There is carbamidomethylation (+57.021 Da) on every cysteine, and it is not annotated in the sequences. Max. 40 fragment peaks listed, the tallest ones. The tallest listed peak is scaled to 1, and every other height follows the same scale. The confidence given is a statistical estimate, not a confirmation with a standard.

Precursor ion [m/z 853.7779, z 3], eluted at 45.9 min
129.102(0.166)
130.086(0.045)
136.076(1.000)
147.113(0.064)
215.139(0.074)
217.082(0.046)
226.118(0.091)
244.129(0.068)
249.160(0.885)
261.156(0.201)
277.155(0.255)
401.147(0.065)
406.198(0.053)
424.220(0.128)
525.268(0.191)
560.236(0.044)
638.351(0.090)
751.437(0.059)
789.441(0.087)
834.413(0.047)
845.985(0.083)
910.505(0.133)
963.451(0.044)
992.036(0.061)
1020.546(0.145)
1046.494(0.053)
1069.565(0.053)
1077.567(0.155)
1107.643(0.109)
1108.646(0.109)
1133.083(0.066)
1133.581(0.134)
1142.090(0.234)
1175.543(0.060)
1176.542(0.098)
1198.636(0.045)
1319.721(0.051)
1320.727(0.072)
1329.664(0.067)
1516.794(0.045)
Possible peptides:
1. YLENGYEITRPNGSTLLLTYNK [99%]
Intensity explained: 83% | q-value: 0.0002 | Stretches of unproven order: T9-R10, P11-L16
Fragment ions:
m/z 129.102: y1-18
m/z 130.086: y1-17
m/z 136.076: immonium Y
m/z 147.113: y1
m/z 215.139: int(IT)
m/z 244.129: y2-17
m/z 249.160: a2
m/z 261.156: y2
m/z 277.155: b2
m/z 406.198: b3
m/z 424.220: y3
m/z 525.268: y4
m/z 560.236: b5-17
m/z 638.351: y5
m/z 751.437: y6
m/z 789.441: y14^2+
m/z 845.985: y15^2+
m/z 910.505: y16^2+
m/z 992.036: y17^2+
m/z 1020.546: y18^2+
m/z 1077.567: y19^2+
m/z 1133.083: y20-18^2+
m/z 1133.581: y20-17^2+
m/z 1142.090: y20^2+
m/z 1198.636: y21^2+
m/z 1320.727: y12

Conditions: The sample was sourced from Prevotella intermedia ATCC 25611 = DSM 20706. The sample: strain: ATCC 25611. Cleavage enzyme: trypsin. Mass spectrometer: Orbitrap Fusion Lumos.